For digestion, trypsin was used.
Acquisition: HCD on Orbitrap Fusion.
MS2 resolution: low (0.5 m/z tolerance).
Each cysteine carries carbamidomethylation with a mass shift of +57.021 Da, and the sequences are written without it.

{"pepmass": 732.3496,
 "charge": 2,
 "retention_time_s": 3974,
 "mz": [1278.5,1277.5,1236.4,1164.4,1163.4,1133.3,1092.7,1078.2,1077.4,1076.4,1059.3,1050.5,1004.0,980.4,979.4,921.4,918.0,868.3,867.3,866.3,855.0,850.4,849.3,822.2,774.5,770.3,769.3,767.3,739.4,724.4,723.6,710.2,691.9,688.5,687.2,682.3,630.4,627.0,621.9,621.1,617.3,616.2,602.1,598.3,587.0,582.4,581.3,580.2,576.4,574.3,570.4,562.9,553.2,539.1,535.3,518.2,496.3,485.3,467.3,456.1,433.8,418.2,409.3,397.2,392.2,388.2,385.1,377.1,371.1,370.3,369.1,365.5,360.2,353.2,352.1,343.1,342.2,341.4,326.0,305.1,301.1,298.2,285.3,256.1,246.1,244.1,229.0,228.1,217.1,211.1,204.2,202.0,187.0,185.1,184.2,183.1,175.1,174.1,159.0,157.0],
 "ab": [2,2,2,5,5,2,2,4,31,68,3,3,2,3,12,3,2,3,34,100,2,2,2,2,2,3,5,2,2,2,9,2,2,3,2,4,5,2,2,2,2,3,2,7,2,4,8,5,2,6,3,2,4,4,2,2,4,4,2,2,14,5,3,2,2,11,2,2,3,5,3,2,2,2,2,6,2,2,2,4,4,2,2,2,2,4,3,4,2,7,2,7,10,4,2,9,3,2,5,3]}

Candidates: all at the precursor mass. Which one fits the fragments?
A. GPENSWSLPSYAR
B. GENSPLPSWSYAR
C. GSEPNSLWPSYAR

B. b and y ion matches: 7 for A, 20 for B and 7 for C.

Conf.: near certain, 99%
Fragment matches: 157.0 -> y1-H2O, 175.1 -> y1, 187.0 -> b2, 228.1 -> y2-H2O, 301.1 -> b3, 360.2 -> a4, 388.2 -> b4, 433.8 -> y7^2, 485.3 -> b5, 496.3 -> y4, 580.2 -> b6-H2O, 581.3 -> b6-NH3, 598.3 -> b6, 682.3 -> y5, 723.6 -> prec-H2O^2, 769.3 -> y6, 770.3 -> y6 13C, 849.3 -> y7-NH3, 866.3 -> y7, 867.3 -> y7 13C, 979.4 -> y8, 980.4 -> y8 13C, 1076.4 -> y9, 1077.4 -> y9 13C, 1163.4 -> y10, 1164.4 -> y10 13C